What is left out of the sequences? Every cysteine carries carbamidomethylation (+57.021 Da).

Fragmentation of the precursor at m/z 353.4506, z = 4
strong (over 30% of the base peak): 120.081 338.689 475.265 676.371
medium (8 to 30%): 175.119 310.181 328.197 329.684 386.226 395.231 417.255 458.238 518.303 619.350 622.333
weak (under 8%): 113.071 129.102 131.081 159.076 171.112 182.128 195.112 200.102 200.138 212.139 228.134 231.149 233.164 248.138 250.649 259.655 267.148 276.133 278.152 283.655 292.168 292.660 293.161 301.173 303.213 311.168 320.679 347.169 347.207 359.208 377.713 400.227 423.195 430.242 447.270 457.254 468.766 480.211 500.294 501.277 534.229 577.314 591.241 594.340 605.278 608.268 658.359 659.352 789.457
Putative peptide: KAQFFLGTTNKR
Conf.: firm
Modified residues: none; Calculated mass: 1409.7779 Da; Matched intensity: 85%; Backbone bonds with an ion: 10 of 11; From protein: Armadillo repeat-containing protein 1 (ARMC1, Q9NVT9); Position in protein: 130-141; Species: Homo sapiens; Neutral mass: 1409.773 Da; Order not fixed by the main ion series: K1-A2
Fragment ions: 175.119: y1 | 303.213: y2 | 417.255: y3 | 518.303: y4 | 259.655: y4²⁺ | 619.350: y5 | 310.181: y5²⁺ | 676.371: y6 | 338.689: y6²⁺ | 789.457: y7 | 395.231: y7²⁺ | 468.766: y8²⁺ | 200.138: b2 | 328.197: b3 | 475.265: b4 | 622.333: b5 | 400.227: y3-NH3 | 500.294: y4-H2O | 501.277: y4-NH3 | 250.649: y4-H2O²⁺ | 301.173: y5-H2O²⁺ | 658.359: y6-H2O | 329.684: y6-H2O²⁺ | 386.226: y7-H2O²⁺ | 182.128: b2-H2O | 311.168: b3-NH3 | 457.254: b4-H2O | 458.238: b4-NH3 | 359.208: b6-H2O²⁺ | 447.270: a4 | 594.340: a5 | 131.081: int(GT-CO) | 159.076: int(GT) | 171.112: int(LG) | 200.102: int(AQ) | 248.138: int(QF-CO) | 276.133: int(QF) | 347.169: int(AQF) | 120.081: immonium F

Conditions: Sample: Homo sapiens. Peptides were produced with trypsin as the protease. Fragmentation | HCD.